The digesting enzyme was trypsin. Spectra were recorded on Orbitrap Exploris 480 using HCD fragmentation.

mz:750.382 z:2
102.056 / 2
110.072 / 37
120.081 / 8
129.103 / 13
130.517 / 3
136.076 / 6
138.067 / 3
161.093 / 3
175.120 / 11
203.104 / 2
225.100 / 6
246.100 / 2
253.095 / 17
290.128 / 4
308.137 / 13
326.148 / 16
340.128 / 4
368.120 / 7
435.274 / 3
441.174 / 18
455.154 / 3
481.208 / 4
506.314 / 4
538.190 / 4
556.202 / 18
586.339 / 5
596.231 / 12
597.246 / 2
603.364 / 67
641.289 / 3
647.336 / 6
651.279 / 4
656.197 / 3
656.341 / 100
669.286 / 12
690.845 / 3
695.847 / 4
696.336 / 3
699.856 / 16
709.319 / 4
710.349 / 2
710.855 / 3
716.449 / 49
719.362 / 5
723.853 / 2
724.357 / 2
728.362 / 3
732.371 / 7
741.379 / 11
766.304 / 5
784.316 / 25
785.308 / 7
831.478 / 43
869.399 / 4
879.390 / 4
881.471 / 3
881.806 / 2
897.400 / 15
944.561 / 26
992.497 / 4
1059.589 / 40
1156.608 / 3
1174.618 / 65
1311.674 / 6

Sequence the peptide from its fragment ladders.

Since the precursor at m/z 750.382 has charge 2+, its neutral mass is 1498.749 Da.

y fragments, read from the C-terminus, starting with one water and one proton (19.018):
y1 175.120: +156.102 = R
y3 435.274: +260.154 = a gap consistent with F + L/I
y4 506.314: +71.040 = A
y5 603.364: +97.050 = P
y6 716.449: +113.085 = L/I
y7 831.478: +115.029 = D
y8 944.561: +113.083 = L/I
y9 1059.589: +115.028 = D
y10 1174.618: +115.029 = D
y11 1311.674: +137.056 = H
Beyond the last y ion, up to the whole peptide (MH+): 188.08 = a gap consistent with S + T

With a proton (1.007) as the starting point, the b ladder from the N-terminus reads:
b ion 326.148: +325.141 = a gap (residues unknown)
b ion 441.174: +115.026 = D
b ion 556.202: +115.028 = D
b ion 669.286: +113.084 = L/I
b ion 784.316: +115.030 = D
b ion 897.400: +113.084 = L/I

Partial sequence: <188.08>HDDLDLPA<260.154>R. I and L are not distinguished.

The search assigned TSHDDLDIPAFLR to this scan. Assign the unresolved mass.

Gap 188.08 -> TS (188.080)
Gap 260.154 -> FL (260.152)
Total: 1498.742 Da calculated, 1498.749 Da from the precursor.

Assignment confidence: high, 99%
Matched peaks:
175.120	y1
435.274	y3
506.314	y4
603.364	y5
716.449	y6
831.478	y7
944.561	y8
1059.589	y9
1174.618	y10
1311.674	y11
656.341	y11 2+
699.856	y12 2+
326.148	b3
441.174	b4
556.202	b5
669.286	b6
784.316	b7
897.400	b8
586.339	y5-NH3
1156.608	y10-H2O
647.336	y11-H2O 2+
308.137	b3-H2O
538.190	b5-H2O
651.279	b6-H2O
766.304	b7-H2O
879.390	b8-H2O
161.093	a2
641.289	a6
869.399	a8
741.379	precursor-H2O 2+
225.100	int. SH
253.095	int. HD
340.128	int. SHD
368.120	int. HDD
455.154	int. SHDD
481.208	int. HDDL
110.072	imm. H
120.081	imm. F